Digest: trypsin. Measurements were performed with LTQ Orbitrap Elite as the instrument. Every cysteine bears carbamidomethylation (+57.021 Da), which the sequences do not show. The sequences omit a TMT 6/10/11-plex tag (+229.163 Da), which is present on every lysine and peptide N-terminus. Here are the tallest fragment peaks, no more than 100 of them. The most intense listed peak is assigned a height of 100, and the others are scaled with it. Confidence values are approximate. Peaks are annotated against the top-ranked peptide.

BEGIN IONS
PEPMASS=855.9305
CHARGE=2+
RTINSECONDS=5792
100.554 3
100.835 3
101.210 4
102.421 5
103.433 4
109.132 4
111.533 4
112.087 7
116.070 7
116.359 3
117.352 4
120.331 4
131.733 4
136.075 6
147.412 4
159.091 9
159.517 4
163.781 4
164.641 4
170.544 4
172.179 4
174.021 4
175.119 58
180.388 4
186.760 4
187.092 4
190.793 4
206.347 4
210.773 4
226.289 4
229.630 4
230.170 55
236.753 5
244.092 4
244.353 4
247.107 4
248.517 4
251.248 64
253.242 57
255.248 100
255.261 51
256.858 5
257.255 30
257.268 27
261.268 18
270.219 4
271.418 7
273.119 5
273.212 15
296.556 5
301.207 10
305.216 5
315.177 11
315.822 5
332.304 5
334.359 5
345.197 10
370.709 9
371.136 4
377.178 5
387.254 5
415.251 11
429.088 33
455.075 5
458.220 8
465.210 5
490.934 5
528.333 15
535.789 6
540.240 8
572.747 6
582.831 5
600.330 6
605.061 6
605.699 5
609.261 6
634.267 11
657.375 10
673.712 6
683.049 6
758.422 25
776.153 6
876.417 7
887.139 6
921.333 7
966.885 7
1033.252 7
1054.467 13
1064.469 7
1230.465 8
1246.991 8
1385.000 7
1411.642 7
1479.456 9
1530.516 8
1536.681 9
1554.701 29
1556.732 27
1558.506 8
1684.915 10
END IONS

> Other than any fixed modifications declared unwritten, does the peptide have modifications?
None.

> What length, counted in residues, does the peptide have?
Number of residues: 14.

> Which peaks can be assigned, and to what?
175.119: y1 +R
377.178: y3 +SD
540.240: y4 +Y
301.207: b1 +A
415.251: b3 +GG
528.333: b4 +I
657.375: b5 +E
758.422: b6 +T
273.119: y2-NH3
273.212: a1
387.254: a3
112.087: immonium R-NH3
136.075: immonium Y
230.170: intact tag

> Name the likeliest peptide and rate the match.
AGGIETVANEYSDR (99%)

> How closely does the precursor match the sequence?
The calculated m/z comes out at 855.9284, for an error of +2.4 ppm.